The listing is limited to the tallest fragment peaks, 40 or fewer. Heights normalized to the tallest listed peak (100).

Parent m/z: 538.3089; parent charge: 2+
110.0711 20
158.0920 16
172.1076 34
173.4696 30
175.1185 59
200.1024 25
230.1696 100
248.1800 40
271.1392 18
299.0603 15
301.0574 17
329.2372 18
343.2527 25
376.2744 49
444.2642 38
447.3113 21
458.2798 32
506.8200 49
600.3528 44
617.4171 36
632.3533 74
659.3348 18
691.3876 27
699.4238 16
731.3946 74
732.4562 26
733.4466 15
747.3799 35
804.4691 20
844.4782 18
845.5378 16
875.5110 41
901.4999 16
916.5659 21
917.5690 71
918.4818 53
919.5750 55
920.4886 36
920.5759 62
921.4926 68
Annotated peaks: 175.12 y1, 632.35 y6, 747.38 y7, 329.24 b1, 444.26 b2, 600.35 b4, 731.39 b5, 844.48 b6, 901.50 b7, 158.09 y1-NH3, 230.17 intact tag
Assignment: [+229.1629]-VDGVMIGR [99%]
Modifications: a TMT 6/10/11-plex tag on the N-terminus; Elemental formula: C43[13C]4H83N12[15N]O13S; Calculated mass: 1074.6059 Da; Mass error: -2.4 ppm; Matched intensity: 34%; Bonds covered: 6 of 7; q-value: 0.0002; Protein: tRNA-dihydrouridine(47) synthase [NAD(P)(+)] (CTHT_0058200, G0SCR9); Protein's organism: Chaetomium thermophilum; Observed mass: 1074.603 Da; Order taken from the database: G3-V4

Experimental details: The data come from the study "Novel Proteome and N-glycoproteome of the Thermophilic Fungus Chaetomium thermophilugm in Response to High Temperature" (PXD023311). Sample from Thermochaetoides thermophila. Conditions of this sample: strain: CGMCC 3.17990; material: mycelium; medium: CCM medium; time: 3 days growth; temperature: 30, 50 and 55 °C mixed in one TMT set; fraction: 9. The proteins were cleaved with trypsin. The fragmentation method was HCD, and the measurements were made on Q Exactive Plus.